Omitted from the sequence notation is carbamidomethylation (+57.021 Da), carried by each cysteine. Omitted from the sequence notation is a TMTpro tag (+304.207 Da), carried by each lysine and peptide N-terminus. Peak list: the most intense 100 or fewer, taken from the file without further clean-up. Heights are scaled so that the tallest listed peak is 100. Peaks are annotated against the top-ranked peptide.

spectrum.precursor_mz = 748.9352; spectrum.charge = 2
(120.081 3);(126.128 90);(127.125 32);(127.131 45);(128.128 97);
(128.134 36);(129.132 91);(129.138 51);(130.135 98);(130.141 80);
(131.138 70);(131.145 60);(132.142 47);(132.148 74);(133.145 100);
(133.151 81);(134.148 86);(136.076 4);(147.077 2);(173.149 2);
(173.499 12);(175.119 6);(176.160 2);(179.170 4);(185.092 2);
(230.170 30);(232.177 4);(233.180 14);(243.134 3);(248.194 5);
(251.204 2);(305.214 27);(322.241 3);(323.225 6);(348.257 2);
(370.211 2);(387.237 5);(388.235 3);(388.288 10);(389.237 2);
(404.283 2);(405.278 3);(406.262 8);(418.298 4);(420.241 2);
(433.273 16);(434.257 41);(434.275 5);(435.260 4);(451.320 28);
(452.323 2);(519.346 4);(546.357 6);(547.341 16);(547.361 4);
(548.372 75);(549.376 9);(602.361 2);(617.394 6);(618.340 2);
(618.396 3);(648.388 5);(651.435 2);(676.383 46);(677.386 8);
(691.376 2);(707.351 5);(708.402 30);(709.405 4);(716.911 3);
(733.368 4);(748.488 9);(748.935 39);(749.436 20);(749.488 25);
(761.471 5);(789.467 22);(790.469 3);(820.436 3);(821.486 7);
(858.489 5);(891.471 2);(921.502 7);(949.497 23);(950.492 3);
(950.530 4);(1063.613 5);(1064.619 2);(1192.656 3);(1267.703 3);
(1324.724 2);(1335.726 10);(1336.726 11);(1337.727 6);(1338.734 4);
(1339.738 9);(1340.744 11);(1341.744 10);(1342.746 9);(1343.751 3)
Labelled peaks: 451.320 y1 +K | 548.372 y2 +P | 708.402 y3 +C | 821.486 y4 +I | 950.530 y5 +E | 1063.613 y6 +I | 434.257 b1 +E | 547.341 b2 +I | 676.383 b3 +E | 789.467 b4 +I | 949.497 b5 +C | 691.376 y3-NH3 | 406.262 a1 | 519.346 a2 | 648.388 a3 | 761.471 a4 | 921.502 a5 | 748.935 prec++ | 243.134 internal IE | 305.214 intact tag | 126.128 tag reporter | 127.125 tag reporter | 127.131 tag reporter | 128.128 tag reporter | 128.134 tag reporter | 129.132 tag reporter | 129.138 tag reporter | 130.135 tag reporter | 130.141 tag reporter | 131.138 tag reporter | 131.145 tag reporter | 132.142 tag reporter | 132.148 tag reporter | 133.145 tag reporter | 133.151 tag reporter | 134.148 tag reporter | 435.260 b1 13C | 452.323 y1 13C | 549.376 y2 13C | 677.386 b3 13C | 709.405 y3 13C | 749.436 prec++ 13C | 790.469 b4 13C | 950.492 b5 13C | 1064.619 y6 13C
Sequence: EIEICPK
Chance of being right: 99%
Chemical formula: C54[13C]14H115N11[15N]4O19S; Monoisotopic mass: 1495.8565 Da; Error: -0.5 ppm; Explained intensity: 83%; Protein match: TIAM Rac1 associated GEF 1 (Tiam1, A0ABK0LCY7); Organism: Rattus norvegicus; Order not fixed by the main ion series: none

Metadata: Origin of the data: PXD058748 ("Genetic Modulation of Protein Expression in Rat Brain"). Origin (species): Rattus norvegicus. Recorded for this sample: material: whole brain. Proteolysis was carried out with trypsin. MS/MS on Orbitrap Fusion, fragmentation by HCD.